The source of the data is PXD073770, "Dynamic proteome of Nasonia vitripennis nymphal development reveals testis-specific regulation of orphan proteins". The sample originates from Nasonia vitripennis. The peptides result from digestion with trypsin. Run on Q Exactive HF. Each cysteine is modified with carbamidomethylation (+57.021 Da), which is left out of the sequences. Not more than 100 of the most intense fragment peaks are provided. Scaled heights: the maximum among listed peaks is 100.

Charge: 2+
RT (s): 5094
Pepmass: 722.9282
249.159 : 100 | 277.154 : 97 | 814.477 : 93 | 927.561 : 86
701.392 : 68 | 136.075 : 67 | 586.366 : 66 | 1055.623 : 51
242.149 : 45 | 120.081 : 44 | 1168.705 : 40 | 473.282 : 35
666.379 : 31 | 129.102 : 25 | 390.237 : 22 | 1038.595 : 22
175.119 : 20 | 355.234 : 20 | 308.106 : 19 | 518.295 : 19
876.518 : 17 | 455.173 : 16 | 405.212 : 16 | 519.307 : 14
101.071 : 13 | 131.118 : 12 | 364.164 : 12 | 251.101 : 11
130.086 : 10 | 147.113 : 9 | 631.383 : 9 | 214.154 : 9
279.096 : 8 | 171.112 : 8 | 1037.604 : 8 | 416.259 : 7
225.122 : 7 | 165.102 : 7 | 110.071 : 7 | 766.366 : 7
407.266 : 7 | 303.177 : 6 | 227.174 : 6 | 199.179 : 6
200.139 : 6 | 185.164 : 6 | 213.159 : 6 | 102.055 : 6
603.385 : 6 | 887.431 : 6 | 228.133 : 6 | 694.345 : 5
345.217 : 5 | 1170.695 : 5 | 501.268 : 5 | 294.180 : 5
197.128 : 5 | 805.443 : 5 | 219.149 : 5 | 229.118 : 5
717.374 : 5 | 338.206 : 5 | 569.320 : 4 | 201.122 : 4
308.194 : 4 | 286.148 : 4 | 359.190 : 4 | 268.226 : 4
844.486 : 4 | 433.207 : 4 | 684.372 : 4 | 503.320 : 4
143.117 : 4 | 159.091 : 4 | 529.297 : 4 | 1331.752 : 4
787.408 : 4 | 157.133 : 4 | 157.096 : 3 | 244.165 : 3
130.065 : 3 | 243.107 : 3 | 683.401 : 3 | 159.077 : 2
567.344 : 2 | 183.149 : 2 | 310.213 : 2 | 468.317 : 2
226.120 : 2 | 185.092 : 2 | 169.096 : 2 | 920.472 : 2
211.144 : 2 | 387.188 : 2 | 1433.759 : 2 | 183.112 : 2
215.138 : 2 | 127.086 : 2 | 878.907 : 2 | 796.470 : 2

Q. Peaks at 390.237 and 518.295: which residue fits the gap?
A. Subtraction gives 128.058, which matches the residue mass of glutamine (Q) (128.059).

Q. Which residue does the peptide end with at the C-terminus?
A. R (arginine).

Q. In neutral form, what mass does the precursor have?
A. 1443.842 Da, obtained as 2 × (m/z − 1.00728).

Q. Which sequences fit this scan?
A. LYLQLIDLGLQR, near certain

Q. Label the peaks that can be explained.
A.
175.12 → y1
303.18 → y2
416.26 → y3
473.28 → y4
586.37 → y5
701.39 → y6
814.48 → y7
927.56 → y8
1055.62 → y9
1168.71 → y10
1331.75 → y11
666.38 → y11 2+
277.15 → b2
390.24 → b3
518.30 → b4
631.38 → b5
286.15 → y2-NH3
684.37 → y6-NH3
796.47 → y7-H2O
1037.60 → y9-H2O
1038.60 → y9-NH3
519.31 → y9-H2O 2+
501.27 → b4-NH3
249.16 → a2
603.39 → a5
143.12 → int LG-CO
171.11 → int LG
199.18 → int LI-CO
201.12 → int ID-CO
214.15 → int LQ-CO
227.17 → int LI
229.12 → int ID
242.15 → int LQ
355.23 → int LQL
405.21 → int YLQ
468.32 → int LQLI
101.07 → imm Q
136.08 → imm Y

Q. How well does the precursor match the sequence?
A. Theory gives m/z 722.9298; the error is then -2.1 ppm.

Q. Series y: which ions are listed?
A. y1, y2, y3, y4, y5, y6, y7, y8, y9, y10 and y11.

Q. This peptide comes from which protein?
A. Pre-mRNA-processing factor 39 (A0A7M7J4K8), residues 942 to 953; it is shared, with other genes numbering 21.